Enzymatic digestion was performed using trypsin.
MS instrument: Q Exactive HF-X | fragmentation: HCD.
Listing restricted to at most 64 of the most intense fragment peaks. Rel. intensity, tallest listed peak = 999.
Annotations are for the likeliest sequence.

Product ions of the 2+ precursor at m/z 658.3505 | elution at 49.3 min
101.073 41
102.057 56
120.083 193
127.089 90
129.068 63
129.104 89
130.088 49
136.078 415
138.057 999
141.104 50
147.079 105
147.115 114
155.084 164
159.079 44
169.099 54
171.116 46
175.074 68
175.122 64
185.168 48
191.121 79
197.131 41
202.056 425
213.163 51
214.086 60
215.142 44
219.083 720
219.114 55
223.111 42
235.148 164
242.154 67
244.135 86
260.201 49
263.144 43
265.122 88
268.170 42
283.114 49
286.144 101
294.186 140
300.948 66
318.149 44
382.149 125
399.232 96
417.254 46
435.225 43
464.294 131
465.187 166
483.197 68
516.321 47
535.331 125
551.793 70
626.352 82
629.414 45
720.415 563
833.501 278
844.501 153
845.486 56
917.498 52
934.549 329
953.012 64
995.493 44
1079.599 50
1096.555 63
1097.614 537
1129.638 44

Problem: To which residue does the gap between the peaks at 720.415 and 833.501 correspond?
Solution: They sit 113.086 apart, and that matches leucine or isoleucine (L/I) (residue mass 113.084).

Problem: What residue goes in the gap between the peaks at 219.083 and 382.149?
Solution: Measured gap 163.066 versus residue mass 163.063: a match to tyrosine (Y).

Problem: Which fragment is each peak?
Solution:
147.115  y1
294.186  y2
464.294  y4
535.331  y5
720.415  y7
833.501  y8
417.254  y8^2+
934.549  y9
1097.614  y10
219.083  b2
382.149  b3
483.197  b4
129.104  y1-H2O
130.088  y1-NH3
1079.599  y10-H2O
155.084  b2-CH4SO
318.149  b3-CH4SO
465.187  b4-H2O
626.352  p-CH4SO^2+
129.068  int. AG
171.116  int. IG
197.131  int. TI-H2O
215.142  int. TI
242.154  int. AGL
265.122  int. YT
101.073  imm. Q
120.083  imm. F
136.078  imm. Y

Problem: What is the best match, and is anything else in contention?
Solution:
- AM[Oxidation]YTIGQAGLFK 99%

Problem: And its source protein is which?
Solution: TIGR01457 family HAD-type hydrolase (CNY62_08355, A0A1D2K067, Brochothrix thermosphacta), residues 88 to 99 (shared; other genes: 1).